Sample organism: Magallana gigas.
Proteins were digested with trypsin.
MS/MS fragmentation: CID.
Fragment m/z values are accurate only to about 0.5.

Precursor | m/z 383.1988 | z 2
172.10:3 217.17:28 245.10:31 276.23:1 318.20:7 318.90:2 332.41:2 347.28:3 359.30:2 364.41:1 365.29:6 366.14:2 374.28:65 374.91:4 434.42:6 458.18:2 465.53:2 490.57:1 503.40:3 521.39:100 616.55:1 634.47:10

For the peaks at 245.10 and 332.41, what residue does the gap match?
Measured gap 87.31 versus residue mass 87.03: a match to serine (S).

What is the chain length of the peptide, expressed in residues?
Its length is 7 residues.

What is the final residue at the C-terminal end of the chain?
It is arginine (R).

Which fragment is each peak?
217.17 (a2), 245.10 (b2), 276.23 (y2), 332.41 (b3), 347.28 (y3), 374.28 (precursor-H2O²⁺), 434.42 (y4), 503.40 (y5-H2O), 521.39 (y5), 634.47 (y6)

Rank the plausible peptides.
MLSSATR, confident, 99%